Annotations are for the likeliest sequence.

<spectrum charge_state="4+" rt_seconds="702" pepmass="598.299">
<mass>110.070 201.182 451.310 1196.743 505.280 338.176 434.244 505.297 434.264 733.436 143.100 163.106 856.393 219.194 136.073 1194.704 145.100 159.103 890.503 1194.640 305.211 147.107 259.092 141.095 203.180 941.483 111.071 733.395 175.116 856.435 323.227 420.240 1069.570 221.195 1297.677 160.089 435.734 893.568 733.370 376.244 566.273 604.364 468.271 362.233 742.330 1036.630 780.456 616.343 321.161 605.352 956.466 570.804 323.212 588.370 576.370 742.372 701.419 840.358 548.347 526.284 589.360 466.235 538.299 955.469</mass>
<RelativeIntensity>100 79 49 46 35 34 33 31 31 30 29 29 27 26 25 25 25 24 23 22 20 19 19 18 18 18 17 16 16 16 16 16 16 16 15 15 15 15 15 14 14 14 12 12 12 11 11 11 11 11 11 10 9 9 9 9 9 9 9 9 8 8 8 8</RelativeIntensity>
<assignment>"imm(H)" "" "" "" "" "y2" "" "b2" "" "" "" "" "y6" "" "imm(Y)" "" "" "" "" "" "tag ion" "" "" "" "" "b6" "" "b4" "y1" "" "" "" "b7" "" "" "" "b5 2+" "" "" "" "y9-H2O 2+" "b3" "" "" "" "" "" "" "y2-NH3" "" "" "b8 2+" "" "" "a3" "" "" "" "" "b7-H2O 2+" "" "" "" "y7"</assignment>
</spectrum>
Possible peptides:
1. [+304.2054]-EAVEHAQATGHVNFQEYR - confident
Mods: an iTRAQ 8-plex tag on the N-terminus | Calculated mass: 2389.1718 Da | Bond coverage: 11 of 17 | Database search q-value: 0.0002

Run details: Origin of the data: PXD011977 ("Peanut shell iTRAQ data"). The material is from Arachis hypogaea. Sample details: run type: fraction series; material: shell; extract: high-pH reversed-phase peptide fraction; itraq channels: mixed treatment conditions. The protease here was trypsin. Analysis was carried out on TripleTOF 5600.